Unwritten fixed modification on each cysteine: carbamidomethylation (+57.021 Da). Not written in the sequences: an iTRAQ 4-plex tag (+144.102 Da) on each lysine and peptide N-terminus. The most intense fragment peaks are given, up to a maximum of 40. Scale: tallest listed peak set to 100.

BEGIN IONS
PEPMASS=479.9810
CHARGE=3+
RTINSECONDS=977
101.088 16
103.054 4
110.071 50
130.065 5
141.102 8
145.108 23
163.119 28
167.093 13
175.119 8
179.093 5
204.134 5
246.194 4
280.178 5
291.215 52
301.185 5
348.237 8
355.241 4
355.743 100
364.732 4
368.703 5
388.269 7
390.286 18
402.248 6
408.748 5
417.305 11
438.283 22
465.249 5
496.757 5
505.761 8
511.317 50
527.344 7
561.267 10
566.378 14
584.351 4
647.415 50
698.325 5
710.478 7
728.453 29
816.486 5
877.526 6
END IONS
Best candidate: KPVDKFK (confidence 90%)
Modified residues: only the fixed ones | Theoretical neutral mass: 1436.9202 Da | Intensity explained: 48% | Bonds covered: 4 of 6 | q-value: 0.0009 | From protein: Lactotransferrin (LTF, P02788)
Peak labels:
- 145.108: intact tag
- 291.215: y(1)
- 355.743: y(3)²⁺
- 364.732: b(4)²⁺
- 417.305: b(1)
- 438.283: y(2)
- 511.317: y(6)²⁺
- 584.351: PVDK internal
- 710.478: y(3)
- 728.453: b(4)

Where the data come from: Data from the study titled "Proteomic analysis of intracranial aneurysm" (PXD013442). Organism of origin: Homo sapiens. Protease: trypsin. MS2 spectra: HCD, acquired on LTQ Orbitrap.